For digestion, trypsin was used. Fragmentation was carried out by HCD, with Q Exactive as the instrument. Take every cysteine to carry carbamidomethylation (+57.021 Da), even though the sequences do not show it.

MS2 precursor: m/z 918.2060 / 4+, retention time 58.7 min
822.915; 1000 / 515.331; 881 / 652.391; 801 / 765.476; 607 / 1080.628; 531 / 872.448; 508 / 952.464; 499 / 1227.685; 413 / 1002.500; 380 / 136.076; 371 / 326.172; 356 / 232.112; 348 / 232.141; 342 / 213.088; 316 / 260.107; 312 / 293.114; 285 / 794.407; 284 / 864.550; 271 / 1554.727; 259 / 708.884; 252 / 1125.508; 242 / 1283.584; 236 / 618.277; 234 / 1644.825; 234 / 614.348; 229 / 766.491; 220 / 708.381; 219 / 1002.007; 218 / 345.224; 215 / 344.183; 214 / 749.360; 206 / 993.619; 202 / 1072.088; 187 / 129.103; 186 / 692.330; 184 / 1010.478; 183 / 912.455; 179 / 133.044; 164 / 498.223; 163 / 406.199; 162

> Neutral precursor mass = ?
It comes to 3668.795 Da, via (m/z − 1.00728) × 4.

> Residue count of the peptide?
It has 33 residues.

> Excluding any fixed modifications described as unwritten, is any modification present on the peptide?
No.

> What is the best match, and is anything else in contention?
ETLYEINIDKYDGIVCVGGDGMFSEVLHGLIGR, 99%

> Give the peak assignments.
232.141 [y2], 345.224 [y3], 515.331 [y5], 652.391 [y6], 765.476 [y7], 864.550 [y8], 1080.628 [y10], 1227.685 [y11], 614.348 [y11²⁺], 708.381 [y13²⁺], 794.407 [y15²⁺], 1644.825 [y16], 822.915 [y16²⁺], 872.448 [y17²⁺], 952.464 [y18²⁺], 1002.007 [y19²⁺], 344.183 [b3], 1554.727 [b13], 213.088 [b2-H2O], 326.172 [b3-H2O], 618.277 [b5-H2O], 232.112 [internal-VC-CO], 260.107 [internal-VC], 293.114 [internal-YE], 406.199 [internal-LYE], 133.044 [imm C(cam)], 136.076 [imm Y], 708.884 [y13²⁺ 13C], 1002.500 [y19²⁺ 13C]

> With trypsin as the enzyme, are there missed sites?
1, on the C-terminal side of K10.

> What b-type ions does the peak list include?
b3 and b13.

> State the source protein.
Ceramide kinase (CERK, Q8TCT0), residues 178 to 210.